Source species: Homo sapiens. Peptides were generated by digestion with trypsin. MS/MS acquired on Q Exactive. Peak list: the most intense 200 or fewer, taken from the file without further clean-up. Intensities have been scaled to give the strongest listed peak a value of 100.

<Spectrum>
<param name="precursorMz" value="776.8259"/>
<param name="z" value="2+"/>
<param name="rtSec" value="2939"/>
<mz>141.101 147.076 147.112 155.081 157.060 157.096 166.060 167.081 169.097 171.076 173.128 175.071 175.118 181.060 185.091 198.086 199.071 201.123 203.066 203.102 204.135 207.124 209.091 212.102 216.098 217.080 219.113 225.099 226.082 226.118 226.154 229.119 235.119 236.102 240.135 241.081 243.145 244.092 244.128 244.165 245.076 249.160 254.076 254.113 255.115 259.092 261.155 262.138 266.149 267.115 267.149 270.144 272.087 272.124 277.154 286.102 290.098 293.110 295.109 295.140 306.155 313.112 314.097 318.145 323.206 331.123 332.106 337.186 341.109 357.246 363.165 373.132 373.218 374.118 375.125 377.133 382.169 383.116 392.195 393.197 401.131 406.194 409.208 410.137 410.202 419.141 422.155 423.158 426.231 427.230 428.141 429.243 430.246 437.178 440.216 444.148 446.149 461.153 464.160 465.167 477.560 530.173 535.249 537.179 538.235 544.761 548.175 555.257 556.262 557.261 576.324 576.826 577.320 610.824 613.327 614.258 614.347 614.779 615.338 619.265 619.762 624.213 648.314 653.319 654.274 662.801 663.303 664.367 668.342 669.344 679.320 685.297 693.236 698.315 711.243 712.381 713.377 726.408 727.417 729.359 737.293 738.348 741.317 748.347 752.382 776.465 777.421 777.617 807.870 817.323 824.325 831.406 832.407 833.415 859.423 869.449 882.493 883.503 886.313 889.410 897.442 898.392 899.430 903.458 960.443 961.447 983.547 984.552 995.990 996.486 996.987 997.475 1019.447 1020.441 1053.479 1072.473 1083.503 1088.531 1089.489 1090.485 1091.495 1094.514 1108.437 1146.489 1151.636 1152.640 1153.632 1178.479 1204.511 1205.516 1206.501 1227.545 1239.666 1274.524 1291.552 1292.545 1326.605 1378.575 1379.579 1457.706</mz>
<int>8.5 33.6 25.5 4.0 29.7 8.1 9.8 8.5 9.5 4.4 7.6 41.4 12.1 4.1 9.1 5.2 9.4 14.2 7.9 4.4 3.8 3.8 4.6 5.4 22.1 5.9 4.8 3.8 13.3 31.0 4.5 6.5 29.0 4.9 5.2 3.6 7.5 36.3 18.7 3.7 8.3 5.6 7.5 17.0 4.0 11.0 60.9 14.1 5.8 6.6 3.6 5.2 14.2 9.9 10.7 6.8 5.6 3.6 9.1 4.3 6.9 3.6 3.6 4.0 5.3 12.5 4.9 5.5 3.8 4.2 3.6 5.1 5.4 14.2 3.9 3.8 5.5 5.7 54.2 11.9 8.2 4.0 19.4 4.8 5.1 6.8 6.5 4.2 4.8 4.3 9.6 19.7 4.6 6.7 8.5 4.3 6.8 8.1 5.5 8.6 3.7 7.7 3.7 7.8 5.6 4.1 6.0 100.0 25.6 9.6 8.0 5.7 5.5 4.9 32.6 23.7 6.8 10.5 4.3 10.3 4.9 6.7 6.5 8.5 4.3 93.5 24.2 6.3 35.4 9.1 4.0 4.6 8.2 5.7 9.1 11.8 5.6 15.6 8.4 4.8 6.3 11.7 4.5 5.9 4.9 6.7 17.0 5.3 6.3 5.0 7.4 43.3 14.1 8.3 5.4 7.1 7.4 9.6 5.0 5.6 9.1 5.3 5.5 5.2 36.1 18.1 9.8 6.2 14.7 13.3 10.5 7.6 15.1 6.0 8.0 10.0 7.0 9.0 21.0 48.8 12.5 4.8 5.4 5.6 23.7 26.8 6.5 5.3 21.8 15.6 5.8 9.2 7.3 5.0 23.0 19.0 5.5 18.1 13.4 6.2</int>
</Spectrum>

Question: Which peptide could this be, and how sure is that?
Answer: {"SSSSDEEYIYMNK": "firm"}

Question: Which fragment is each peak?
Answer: 147.08 [a2] | 147.11 [y1] | 157.06 [b2-H2O] | 175.07 [b2] | 243.15 [y2-H2O] | 244.09 [b3-H2O] | 244.13 [y2-NH3] | 261.16 [y2] | 272.09 [int(SSD-H2O)] | 290.10 [int(SSD)] | 314.10 [int(SDE-H2O)] | 331.12 [b4-H2O] | 332.11 [int(SDE)] | 374.12 [int(DEE)] | 392.20 [y3] | 393.20 [y3 13C] | 406.19 [int(EYI)] | 419.14 [int(SSDE)] | 422.16 [int(EEY)] | 440.22 [int(YIY)] | 446.15 [b5-H2O] | 461.15 [int(SDEE)] | 464.16 [b5] | 537.18 [int(DEEY)] | 538.24 [y4-NH3] | 555.26 [y4] | 556.26 [y4 13C] | 557.26 [y4 13C2] | 668.34 [y5] | 669.34 [y5 13C] | 831.41 [y6] | 832.41 [y6 13C] | 833.42 [y6 13C2] | 960.44 [y7] | 961.45 [y7 13C] | 1089.49 [y8] | 1204.51 [y9] | 1205.52 [y9 13C] | 1274.52 [y10-NH3] | 1291.55 [y10] | 1292.55 [y10 13C] | 1378.58 [y11] | 1379.58 [y11 13C]
Looks chimeric with: APPAPPKPEPGEAPGASQC(+57.02)MPLK [z=3] - 169.10 [b2] | 266.15 [b3] | 337.19 [b4] | 357.25 [y3] | 648.31 [y5]